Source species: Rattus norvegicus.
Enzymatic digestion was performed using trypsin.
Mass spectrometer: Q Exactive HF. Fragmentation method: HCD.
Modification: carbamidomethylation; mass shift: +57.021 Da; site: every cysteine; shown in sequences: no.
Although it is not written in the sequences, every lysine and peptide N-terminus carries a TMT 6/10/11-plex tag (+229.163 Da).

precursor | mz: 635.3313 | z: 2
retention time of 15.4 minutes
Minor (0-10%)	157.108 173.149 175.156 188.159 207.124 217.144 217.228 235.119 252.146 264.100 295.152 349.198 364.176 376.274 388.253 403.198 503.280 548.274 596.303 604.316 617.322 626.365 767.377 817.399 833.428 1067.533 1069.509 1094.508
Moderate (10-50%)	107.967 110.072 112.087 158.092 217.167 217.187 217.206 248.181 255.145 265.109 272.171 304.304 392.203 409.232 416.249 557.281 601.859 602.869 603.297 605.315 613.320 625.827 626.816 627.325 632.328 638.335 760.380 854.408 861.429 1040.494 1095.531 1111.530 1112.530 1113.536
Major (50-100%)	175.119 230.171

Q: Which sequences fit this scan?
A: WSEQTPHR (confidence 0.99)

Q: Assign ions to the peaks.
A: 175.119 y1, 230.171 cleaved tag, 861.429 b5, 626.816 parent-NH3++, 854.408 y7, 110.072 H immonium, 1095.531 b7, 632.328 b3, 392.203 y3-NH3, 409.232 y3, 416.249 b1, 638.335 y5, 760.380 b4, 158.092 y1-NH3, 112.087 R-NH3 immonium, 388.253 a1, 503.280 b2, 157.108 y1-H2O, 833.428 a5, 548.274 b7++, 767.377 y6, 295.152 y2-NH3